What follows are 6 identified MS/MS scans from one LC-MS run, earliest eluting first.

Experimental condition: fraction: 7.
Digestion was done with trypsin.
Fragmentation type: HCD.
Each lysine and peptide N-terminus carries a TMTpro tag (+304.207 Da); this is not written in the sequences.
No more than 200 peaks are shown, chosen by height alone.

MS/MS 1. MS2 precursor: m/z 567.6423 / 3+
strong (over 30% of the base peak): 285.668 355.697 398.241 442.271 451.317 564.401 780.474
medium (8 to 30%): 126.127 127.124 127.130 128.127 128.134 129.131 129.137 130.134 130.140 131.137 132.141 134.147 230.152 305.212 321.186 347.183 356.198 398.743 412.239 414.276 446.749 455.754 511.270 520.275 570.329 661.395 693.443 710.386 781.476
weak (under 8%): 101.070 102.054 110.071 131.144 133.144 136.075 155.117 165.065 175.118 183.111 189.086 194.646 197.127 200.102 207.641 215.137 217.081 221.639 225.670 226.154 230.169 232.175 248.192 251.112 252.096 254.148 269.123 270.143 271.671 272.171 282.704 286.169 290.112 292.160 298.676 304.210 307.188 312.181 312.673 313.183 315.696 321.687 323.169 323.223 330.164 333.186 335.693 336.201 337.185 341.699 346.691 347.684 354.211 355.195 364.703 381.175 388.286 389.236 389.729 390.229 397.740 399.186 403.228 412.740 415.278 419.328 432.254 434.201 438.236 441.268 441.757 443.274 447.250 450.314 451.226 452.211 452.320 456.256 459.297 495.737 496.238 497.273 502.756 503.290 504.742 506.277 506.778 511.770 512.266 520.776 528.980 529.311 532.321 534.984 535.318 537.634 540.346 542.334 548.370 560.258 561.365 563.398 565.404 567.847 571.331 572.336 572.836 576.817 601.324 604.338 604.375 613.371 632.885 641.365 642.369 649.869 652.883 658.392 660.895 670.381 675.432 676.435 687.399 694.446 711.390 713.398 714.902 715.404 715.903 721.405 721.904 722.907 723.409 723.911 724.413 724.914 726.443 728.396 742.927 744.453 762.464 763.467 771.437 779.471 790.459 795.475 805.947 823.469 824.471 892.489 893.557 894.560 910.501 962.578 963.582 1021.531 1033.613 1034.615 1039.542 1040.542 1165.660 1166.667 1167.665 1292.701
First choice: HQAS[Phospho]ISELK
Match confidence: 0.99
Competing matches: none found
Calculated mass: 1699.9155 Da
Peak labels: 355.697 is b4-H3PO4^2+ | 451.317 is y1 | 442.271 is b1 | 780.474 is y4 | 564.401 is y2 | 285.668 is b2^2+ | 321.186 is b3^2+ | 693.443 is y3 | 129.137 is tag reporter | 356.198 is b4-H3PO4^2+ iso1 | 127.130 is tag reporter | 570.329 is b2 | 412.239 is b5-H3PO4^2+ | 129.131 is tag reporter | 131.137 is tag reporter | 130.140 is tag reporter | 132.141 is tag reporter | 127.124 is tag reporter | 128.134 is tag reporter | 305.212 is tag ion | 520.275 is b7-H3PO4^2+ | 130.134 is tag reporter | 128.127 is tag reporter | 134.147 is tag reporter | 710.386 is b4-H3PO4 | 455.754 is b6-H3PO4^2+ | 781.476 is y4 iso1 | 414.276 is a1 | 126.127 is tag reporter | 495.737 is b6-H2O^2+ | 452.320 is y1 iso1 | 641.365 is b3 | 565.404 is y2 iso1 | 101.070 is imm. Q | 762.464 is y4-H2O | 675.432 is y3-H2O | 131.144 is tag reporter | 286.169 is b2^2+ iso1 | 443.274 is b1 iso1 | 962.578 is y6-H3PO4 | 534.984 is precursor-H3PO4^3+ | 694.446 is y3 iso1 | 217.081 is int SE | 823.469 is b5-H3PO4 | 1033.613 is y7-H3PO4 | 520.776 is b7-H3PO4^2+ iso1 | 1039.542 is b7-H3PO4 | 221.639 is b1^2+ | 535.318 is precursor-H3PO4^3+ iso1 | 412.740 is b5-H3PO4^2+ iso1 | 893.557 is y5 | 321.687 is b3^2+ iso1 | 496.238 is b6-H2O^2+ iso1 | 312.673 is b3-NH3^2+ | 456.256 is b6-H3PO4^2+ iso1 | 542.334 is a2 | 763.467 is y4-H2O iso1 | 711.390 is b4-H3PO4 iso1 | 571.331 is b2 iso1 | 963.582 is y6-H3PO4 iso1 | 189.086 is int SE-CO | 200.102 is int QA | 560.258 is b7-H2O^2+ | 576.817 is b8-H3PO4^2+ | 312.181 is b3-H2O^2+ | 110.071 is imm. H | 1034.615 is y7-H3PO4 iso1 | 504.742 is b6^2+ | 824.471 is b5-H3PO4 iso1 | 642.369 is b3 iso1 | 1040.542 is b7-H3PO4 iso1 | 676.435 is y3-H2O iso1 | 415.278 is a1 iso1 | 282.704 is y2^2+ | 330.164 is int ISE | 613.371 is a3 | 910.501 is b6-H3PO4 | 572.336 is b2 iso2 | 894.560 is y5 iso1 | 102.054 is imm. E | 133.144 is tag reporter

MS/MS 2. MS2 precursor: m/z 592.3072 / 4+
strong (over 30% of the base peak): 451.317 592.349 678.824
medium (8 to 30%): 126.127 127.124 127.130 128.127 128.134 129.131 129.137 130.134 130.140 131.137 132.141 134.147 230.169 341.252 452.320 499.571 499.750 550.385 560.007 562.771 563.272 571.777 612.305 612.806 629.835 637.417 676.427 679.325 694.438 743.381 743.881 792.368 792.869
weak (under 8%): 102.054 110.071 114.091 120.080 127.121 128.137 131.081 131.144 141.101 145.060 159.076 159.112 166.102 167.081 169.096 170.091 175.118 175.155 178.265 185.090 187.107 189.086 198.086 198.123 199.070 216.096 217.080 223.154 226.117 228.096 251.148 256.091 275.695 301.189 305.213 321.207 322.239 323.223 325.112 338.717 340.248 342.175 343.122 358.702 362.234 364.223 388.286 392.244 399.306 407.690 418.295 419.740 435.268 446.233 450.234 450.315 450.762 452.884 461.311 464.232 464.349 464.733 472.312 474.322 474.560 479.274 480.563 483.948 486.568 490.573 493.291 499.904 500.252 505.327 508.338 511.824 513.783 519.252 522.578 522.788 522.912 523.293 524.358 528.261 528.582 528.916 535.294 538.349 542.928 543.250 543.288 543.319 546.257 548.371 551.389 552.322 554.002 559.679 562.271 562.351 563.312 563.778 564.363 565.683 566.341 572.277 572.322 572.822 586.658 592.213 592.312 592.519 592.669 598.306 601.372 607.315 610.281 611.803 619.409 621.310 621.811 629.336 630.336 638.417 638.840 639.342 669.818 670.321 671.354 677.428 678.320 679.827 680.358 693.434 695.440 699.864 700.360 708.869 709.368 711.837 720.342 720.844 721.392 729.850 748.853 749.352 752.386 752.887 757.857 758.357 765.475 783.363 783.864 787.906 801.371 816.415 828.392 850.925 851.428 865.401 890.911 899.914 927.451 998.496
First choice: RAS[Phospho]DLAGSVDTGSAGSVK
Match confidence: 0.95
Competing matches: none found
Calculated mass: 2365.2136 Da
Peak labels: 451.317 is y1 | 678.824 is b10^2+ | 562.771 is b8-H2O^2+ | 694.438 is y4 | 550.385 is y2 | 792.368 is b13-H2O^2+ | 612.305 is b9-H2O^2+ | 127.124 is tag reporter | 131.137 is tag reporter | 128.134 is tag reporter | 127.130 is tag reporter | 679.325 is b10^2+ iso1 | 126.127 is tag reporter | 134.147 is tag reporter | 129.137 is tag reporter | 132.141 is tag reporter | 130.140 is tag reporter | 629.835 is b10-H3PO4^2+ | 130.134 is tag reporter | 129.131 is tag reporter | 128.127 is tag reporter | 792.869 is b13-H2O^2+ iso1 | 612.806 is b9-H2O^2+ iso1 | 499.750 is b6^2+ | 637.417 is y3 | 563.272 is b8-H2O^2+ iso1 | 571.777 is b8^2+ | 452.320 is y1 iso1 | 676.427 is y4-H2O | 748.853 is b12-H2O^2+ | 305.213 is tag ion | 528.261 is b7^2+ | 720.342 is b11-H2O^2+ | 708.869 is b12-H3PO4^2+ | 757.857 is b12^2+ | 131.144 is tag reporter | 630.336 is b10-H3PO4^2+ iso1 | 358.702 is b4-H3PO4^2+ | 522.788 is b8-H3PO4^2+ | 695.440 is y4 iso1 | 572.322 is b9-H3PO4^2+ | 551.389 is y2 iso1 | 720.844 is b11-H2O^2+ iso1 | 669.818 is b10-H2O^2+ | 407.690 is b4^2+ | 765.475 is y5 | 500.252 is b6^2+ iso1 | 464.232 is b5^2+ | 572.277 is b8^2+ iso1 | 198.086 is int AGS-H2O | 621.310 is b9^2+ | 899.914 is b16-H2O^2+ | 758.357 is b12^2+ iso1 | 752.386 is b13-H3PO4^2+ | 479.274 is b7-H3PO4^2+ | 199.070 is int DT-H2O | 159.112 is int SV-CO | 338.717 is y4-H2O^2+ | 679.827 is b10^2+ iso2 | 749.352 is b12-H2O^2+ iso1 | 145.060 is int GS | 464.733 is b5^2+ iso1 | 217.080 is int DT | 621.811 is b9^2+ iso1 | 801.371 is b13^2+ | 159.076 is int TG | 572.822 is b9-H3PO4^2+ iso1 | 187.107 is int SV | 638.417 is y3 iso1 | 216.096 is int AGS | 450.762 is b6-H3PO4^2+ | 131.081 is int TG-CO | 677.428 is y4-H2O iso1 | 169.096 is int SV-H2O | 865.401 is b15^2+ | 523.293 is b8-H3PO4^2+ iso1 | 128.137 is tag reporter | 189.086 is int DT-CO | 752.887 is b13-H3PO4^2+ iso1 | 709.368 is b12-H3PO4^2+ iso1 | 787.906 is b14-H3PO4^2+ | 671.354 is a3 | 601.372 is b3-H3PO4 | 461.311 is b1 | 563.778 is b8-H2O^2+ iso2 | 998.496 is b6 | 680.358 is b11-H3PO4^2+ | 519.252 is b7-H2O^2+ | 275.695 is y2^2+ | 619.409 is y3-H2O | 670.321 is b10-H2O^2+ iso1 | 127.121 is tag reporter | 301.189 is b3-H3PO4^2+ | 927.451 is b5 | 816.415 is b15-H3PO4^2+

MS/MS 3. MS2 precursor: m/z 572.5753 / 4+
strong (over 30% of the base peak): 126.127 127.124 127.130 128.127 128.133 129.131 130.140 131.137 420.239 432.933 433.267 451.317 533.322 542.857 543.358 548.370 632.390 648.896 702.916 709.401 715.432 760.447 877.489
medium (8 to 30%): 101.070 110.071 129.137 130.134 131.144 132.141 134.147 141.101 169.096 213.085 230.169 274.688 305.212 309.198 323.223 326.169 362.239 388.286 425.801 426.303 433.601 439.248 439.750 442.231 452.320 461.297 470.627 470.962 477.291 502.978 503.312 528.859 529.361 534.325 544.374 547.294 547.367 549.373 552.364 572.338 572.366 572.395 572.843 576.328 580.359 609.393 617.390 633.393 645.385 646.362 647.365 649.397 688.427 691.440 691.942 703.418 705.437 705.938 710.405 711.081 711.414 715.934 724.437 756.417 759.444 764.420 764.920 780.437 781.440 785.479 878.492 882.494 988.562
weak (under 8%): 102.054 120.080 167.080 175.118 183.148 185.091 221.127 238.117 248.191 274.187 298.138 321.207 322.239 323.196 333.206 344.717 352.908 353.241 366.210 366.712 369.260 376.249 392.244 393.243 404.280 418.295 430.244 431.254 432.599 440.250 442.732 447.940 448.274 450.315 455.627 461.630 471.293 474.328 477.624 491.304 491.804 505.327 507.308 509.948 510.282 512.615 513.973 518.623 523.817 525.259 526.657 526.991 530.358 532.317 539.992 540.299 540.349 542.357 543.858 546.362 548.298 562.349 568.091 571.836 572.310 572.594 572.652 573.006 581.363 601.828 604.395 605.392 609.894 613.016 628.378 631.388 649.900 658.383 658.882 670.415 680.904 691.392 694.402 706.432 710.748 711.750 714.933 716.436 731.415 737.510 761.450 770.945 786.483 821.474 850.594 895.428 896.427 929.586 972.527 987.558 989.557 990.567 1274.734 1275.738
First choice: DLVQPDKPAS[Phospho]PK
Match confidence: 0.99
Competing matches: none found
Calculated mass: 2286.2806 Da
Peak labels: 533.322 is b2 | 632.390 is b3 | 451.317 is y1 | 548.370 is y2 | 127.124 is tag reporter | 715.432 is y8-H3PO4^2+ | 129.131 is tag reporter | 127.130 is tag reporter | 126.127 is tag reporter | 760.447 is b4 | 128.133 is tag reporter | 131.137 is tag reporter | 128.127 is tag reporter | 420.239 is b1 | 130.140 is tag reporter | 702.916 is b7^2+ | 129.137 is tag reporter | 134.147 is tag reporter | 764.420 is y8^2+ | 132.141 is tag reporter | 130.134 is tag reporter | 305.212 is tag ion | 715.934 is y8-H3PO4^2+ iso1 | 645.385 is int PDK | 442.231 is y5^2+ | 309.198 is y3-H3PO4^2+ | 617.390 is y3-H3PO4 | 101.070 is imm. Q | 534.325 is b2 iso1 | 274.688 is y2^2+ | 633.393 is b3 iso1 | 609.393 is y6-H3PO4^2+ | 131.144 is tag reporter | 764.920 is y8^2+ iso1 | 703.418 is b7^2+ iso1 | 785.479 is y5-H3PO4 | 688.427 is y4-H3PO4 | 452.320 is y1 iso1 | 549.373 is y2 iso1 | 393.243 is y5-H3PO4^2+ | 972.527 is b6 | 505.327 is a2 | 604.395 is a3 | 658.383 is y6^2+ | 761.450 is b4 iso1 | 530.358 is y2-H2O | 442.732 is y5^2+ iso1 | 509.948 is y8^3+ | 392.244 is a1 | 694.402 is b7-NH3^2+ | 786.483 is y5-H3PO4 iso1 | 716.436 is y8-H3PO4^2+ iso2 | 344.717 is y4-H3PO4^2+ | 658.882 is y6^2+ iso1 | 609.894 is y6-H3PO4^2+ iso1 | 510.282 is y8^3+ iso1 | 821.474 is b10-H3PO4^2+

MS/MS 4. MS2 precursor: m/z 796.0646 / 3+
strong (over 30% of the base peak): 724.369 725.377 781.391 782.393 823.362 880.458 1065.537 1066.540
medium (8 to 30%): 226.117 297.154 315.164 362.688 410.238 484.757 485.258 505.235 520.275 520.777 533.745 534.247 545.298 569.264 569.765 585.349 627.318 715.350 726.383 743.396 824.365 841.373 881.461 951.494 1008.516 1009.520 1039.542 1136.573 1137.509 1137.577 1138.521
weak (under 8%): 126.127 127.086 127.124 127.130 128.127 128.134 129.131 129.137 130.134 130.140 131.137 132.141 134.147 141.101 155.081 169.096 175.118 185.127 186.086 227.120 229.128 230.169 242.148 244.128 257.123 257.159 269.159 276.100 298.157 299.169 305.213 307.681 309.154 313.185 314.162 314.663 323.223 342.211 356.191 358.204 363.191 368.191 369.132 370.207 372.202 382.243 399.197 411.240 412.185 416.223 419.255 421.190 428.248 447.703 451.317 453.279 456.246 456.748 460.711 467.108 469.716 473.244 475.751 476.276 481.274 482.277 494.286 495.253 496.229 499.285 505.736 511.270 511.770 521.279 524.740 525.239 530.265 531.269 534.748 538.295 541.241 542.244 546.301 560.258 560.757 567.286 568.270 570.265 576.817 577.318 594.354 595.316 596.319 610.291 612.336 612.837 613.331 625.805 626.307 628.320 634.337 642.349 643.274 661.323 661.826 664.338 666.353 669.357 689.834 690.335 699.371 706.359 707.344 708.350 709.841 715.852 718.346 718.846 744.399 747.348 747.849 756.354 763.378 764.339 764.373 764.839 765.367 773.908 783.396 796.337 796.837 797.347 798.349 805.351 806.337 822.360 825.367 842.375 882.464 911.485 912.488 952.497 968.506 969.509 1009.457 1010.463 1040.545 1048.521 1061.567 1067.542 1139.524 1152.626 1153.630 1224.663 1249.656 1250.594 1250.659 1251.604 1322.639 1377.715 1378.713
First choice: NGS[Phospho]PTPAGALAGGAVGPPGGPGSR
Match confidence: 0.99
Competing matches: none found
Calculated mass: 2385.1763 Da
Peak labels: 781.391 is y9 | 823.362 is b5-H2O | 724.369 is y8 | 782.393 is y9 iso1 | 1065.537 is y13 | 725.377 is y8 iso1 | 1066.540 is y13 iso1 | 880.458 is y10 | 824.365 is b5-H2O iso1 | 226.117 is int PAG | 297.154 is int PAGA | 545.298 is b3-H3PO4 | 1136.573 is y14 | 841.373 is b5 | 881.461 is y10 iso1 | 362.688 is y8^2+ | 1008.516 is y12 | 1137.577 is y14 iso1 | 743.396 is b5-H3PO4 | 627.318 is y7 | 1009.520 is y12 iso1 | 1138.521 is b9 iso1 | 1137.509 is b9 | 951.494 is y11 | 726.383 is y8 iso2 | 410.238 is int PAGAL | 1039.542 is b9-H3PO4 | 842.375 is b5 iso1 | 363.191 is y8^2+ iso1 | 783.396 is y9 iso2 | 530.265 is y6 | 481.274 is int PAGALA | 169.096 is int PA | 419.255 is b1 | 127.130 is tag reporter | 643.274 is b3 | 314.162 is y7^2+ | 707.344 is y8-NH3 | 1067.542 is y13 iso2 | 952.497 is y11 iso1 | 628.320 is y7 iso1 | 744.399 is b5-H3PO4 iso1 | 1009.457 is b7 | 1249.656 is y15 | 1040.545 is b9-H3PO4 iso1 | 416.223 is y4 | 546.301 is b3-H3PO4 iso1 | 257.123 is y6-NH3^2+ | 175.118 is y1 | 911.485 is b7-H3PO4 | 129.137 is tag reporter | 130.140 is tag reporter | 127.124 is tag reporter | 131.137 is tag reporter | 129.131 is tag reporter | 706.359 is y8-H2O | 130.134 is tag reporter | 128.134 is tag reporter | 242.148 is int GAL | 1010.463 is b7 iso1 | 825.367 is b5-H2O iso2 | 141.101 is int PA-CO | 708.350 is y8-NH3 iso1 | 132.141 is tag reporter | 134.147 is tag reporter | 186.086 is int AGG | 1250.659 is y15 iso1 | 126.127 is tag reporter | 473.244 is y5 | 128.127 is tag reporter | 155.081 is int GP | 298.157 is int PAGA iso1 | 1152.626 is b10-H3PO4 | 476.276 is b2 | 882.464 is y10 iso2 | 1378.713 is y17 iso1 | 763.378 is y9-H2O | 968.506 is b8-H3PO4 | 127.086 is int GP-CO | 495.253 is int PTPAGA | 227.120 is int PAG iso1 | 1153.630 is b10-H3PO4 iso1 | 185.127 is int AL | 399.197 is y4-NH3 | 1377.715 is y17 | 299.169 is int LAGG | 642.349 is b4-H3PO4 | 411.240 is int PAGAL iso1 | 1251.604 is b10 iso1 | 912.488 is b7-H3PO4 iso1 | 313.185 is int AGAL | 1250.594 is b10 | 531.269 is y6 iso1 | 1139.524 is b9 iso2 | 305.213 is tag ion | 309.154 is int GPPG | 610.291 is y7-NH3 | 482.277 is int PAGALA iso1 | 969.509 is b8-H3PO4 iso1 | 314.663 is y7^2+ iso1

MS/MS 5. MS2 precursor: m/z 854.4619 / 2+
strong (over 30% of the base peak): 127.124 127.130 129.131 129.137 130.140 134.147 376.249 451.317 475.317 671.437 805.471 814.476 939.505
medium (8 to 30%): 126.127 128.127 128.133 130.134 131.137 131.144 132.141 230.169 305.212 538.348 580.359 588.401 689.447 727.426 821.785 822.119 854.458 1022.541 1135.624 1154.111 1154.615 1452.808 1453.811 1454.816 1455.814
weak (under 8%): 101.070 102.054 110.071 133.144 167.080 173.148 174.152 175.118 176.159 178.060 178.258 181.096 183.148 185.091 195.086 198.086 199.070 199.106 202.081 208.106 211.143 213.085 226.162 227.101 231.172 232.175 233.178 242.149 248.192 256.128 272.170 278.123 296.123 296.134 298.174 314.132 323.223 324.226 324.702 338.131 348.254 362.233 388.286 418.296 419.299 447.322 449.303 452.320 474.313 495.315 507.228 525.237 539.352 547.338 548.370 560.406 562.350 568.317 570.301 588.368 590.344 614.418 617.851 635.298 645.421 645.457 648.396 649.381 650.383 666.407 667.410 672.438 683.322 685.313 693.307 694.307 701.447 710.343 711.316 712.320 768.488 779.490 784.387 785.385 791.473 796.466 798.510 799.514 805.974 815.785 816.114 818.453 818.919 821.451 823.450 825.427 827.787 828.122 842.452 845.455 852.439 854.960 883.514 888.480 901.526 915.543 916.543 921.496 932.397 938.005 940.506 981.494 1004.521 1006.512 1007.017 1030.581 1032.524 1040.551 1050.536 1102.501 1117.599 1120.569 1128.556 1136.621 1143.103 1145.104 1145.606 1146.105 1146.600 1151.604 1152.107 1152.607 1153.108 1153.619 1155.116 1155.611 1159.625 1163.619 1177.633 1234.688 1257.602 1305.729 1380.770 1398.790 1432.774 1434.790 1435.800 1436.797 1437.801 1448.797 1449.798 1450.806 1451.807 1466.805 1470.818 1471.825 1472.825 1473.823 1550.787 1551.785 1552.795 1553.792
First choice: AVIT[Phospho]PDFEK
Match confidence: 0.99
Competing matches: none found
Calculated mass: 1706.9141 Da
Peak labels: 805.471 is precursor-H3PO4^2+ | 671.437 is b4-H3PO4 | 939.505 is y5 | 127.124 is tag reporter | 127.130 is tag reporter | 129.137 is tag reporter | 134.147 is tag reporter | 130.140 is tag reporter | 475.317 is b2 | 451.317 is y1 | 376.249 is b1 | 129.131 is tag reporter | 131.137 is tag reporter | 128.127 is tag reporter | 128.133 is tag reporter | 130.134 is tag reporter | 727.426 is y3 | 126.127 is tag reporter | 132.141 is tag reporter | 854.458 is precursor^2+ | 588.401 is b3 | 1022.541 is y6-H3PO4 | 305.212 is tag ion | 131.144 is tag reporter | 1135.624 is y7-H3PO4 | 580.359 is y2 | 1234.688 is y8-H3PO4 | 348.254 is a1 | 883.514 is b6-H3PO4 | 447.322 is a2 | 1159.625 is b8-H3PO4 | 921.496 is y5-H2O | 981.494 is b6 | 452.320 is y1 iso1 | 842.452 is y4 | 213.085 is int PD | 560.406 is a3 | 845.455 is precursor-H2O^2+ | 568.317 is y7-H3PO4^2+ | 940.506 is y5 iso1 | 825.427 is y4-NH3 | 133.144 is tag reporter | 562.350 is y2-H2O | 1030.581 is b7-H3PO4 | 805.974 is precursor-H3PO4^2+ iso1 | 1257.602 is b8 | 672.438 is b4-H3PO4 iso1 | 1102.501 is y6-H2O | 768.488 is b5-H3PO4 | 102.054 is imm. E | 617.851 is y8-H3PO4^2+ | 185.091 is int PD-CO | 1128.556 is b7 | 854.960 is precursor^2+ iso1 | 1136.621 is y7-H3PO4 iso1

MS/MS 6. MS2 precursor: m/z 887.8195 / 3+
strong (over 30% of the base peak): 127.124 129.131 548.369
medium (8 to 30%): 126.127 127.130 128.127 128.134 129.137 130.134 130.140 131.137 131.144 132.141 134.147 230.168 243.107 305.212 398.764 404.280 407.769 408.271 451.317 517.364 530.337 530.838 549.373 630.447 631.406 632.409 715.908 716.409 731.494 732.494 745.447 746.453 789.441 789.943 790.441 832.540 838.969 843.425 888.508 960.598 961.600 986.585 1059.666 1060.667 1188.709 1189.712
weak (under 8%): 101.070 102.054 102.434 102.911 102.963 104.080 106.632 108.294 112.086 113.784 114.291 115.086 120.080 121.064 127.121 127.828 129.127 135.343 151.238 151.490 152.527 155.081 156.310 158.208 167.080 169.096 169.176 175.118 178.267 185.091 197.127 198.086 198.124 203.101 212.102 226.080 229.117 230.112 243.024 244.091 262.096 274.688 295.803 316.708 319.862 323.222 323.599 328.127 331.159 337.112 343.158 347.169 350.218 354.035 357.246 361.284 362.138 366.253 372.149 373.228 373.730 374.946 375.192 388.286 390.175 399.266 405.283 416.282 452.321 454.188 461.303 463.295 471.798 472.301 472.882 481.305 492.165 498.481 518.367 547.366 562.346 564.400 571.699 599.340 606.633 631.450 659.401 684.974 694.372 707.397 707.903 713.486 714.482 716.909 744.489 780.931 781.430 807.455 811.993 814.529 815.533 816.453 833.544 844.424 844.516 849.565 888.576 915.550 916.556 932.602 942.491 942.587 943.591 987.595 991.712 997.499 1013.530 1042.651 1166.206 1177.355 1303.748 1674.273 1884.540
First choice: VLLTTQVENQFAAVNT[Phospho]PK
Match confidence: 0.99
Competing matches: none found
Calculated mass: 2660.4436 Da
Peak labels: 548.369 is y2 | 127.124 is tag reporter | 129.131 is tag reporter | 630.447 is b3 | 129.137 is tag reporter | 451.317 is y1 | 134.147 is tag reporter | 960.598 is b6 | 731.494 is b4 | 631.406 is y3-H3PO4 | 549.373 is y2 iso1 | 745.447 is y4-H3PO4 | 1059.666 is b7 | 127.130 is tag reporter | 131.137 is tag reporter | 517.364 is b2 | 404.280 is b1 | 130.134 is tag reporter | 1188.709 is b8 | 130.140 is tag reporter | 732.494 is b4 iso1 | 1189.712 is b8 iso1 | 128.127 is tag reporter | 961.600 is b6 iso1 | 128.134 is tag reporter | 132.141 is tag reporter | 131.144 is tag reporter | 243.107 is int NQ | 305.212 is tag ion | 746.453 is y4-H3PO4 iso1 | 632.409 is y3-H3PO4 iso1 | 1060.667 is b7 iso1 | 843.425 is y4 | 832.540 is b5 | 126.127 is tag reporter | 986.585 is y7-H3PO4 | 631.450 is b3 iso1 | 226.080 is int EN-H2O | 942.587 is b6-H2O | 915.550 is y6-H3PO4 | 373.228 is y4-H3PO4^2+ | 230.112 is int TQ | 120.080 is imm. F | 942.491 is y5 | 1013.530 is y6 | 390.175 is int NQF | 844.424 is y4 iso1 | 713.486 is b4-H2O | 452.321 is y1 iso1 | 343.158 is int VEN | 833.544 is b5 iso1 | 916.556 is y6-H3PO4 iso1 | 987.595 is y7-H3PO4 iso1 | 943.591 is b6-H2O iso1 | 814.529 is b5-H2O | 274.688 is y2^2+ | 372.149 is int ENQ | 932.602 is a6 | 244.091 is int EN | 347.169 is int QFA | 844.516 is y5-H3PO4 | 373.730 is y4-H3PO4^2+ iso1 | 331.159 is int TTQ | 518.367 is b2 iso1 | 229.117 is int VE | 127.121 is tag reporter | 102.054 is imm. E | 405.283 is b1 iso1 | 101.070 is imm. Q | 129.127 is tag reporter | 212.102 is int TQ-H2O | 185.091 is int TT-H2O | 203.101 is int TT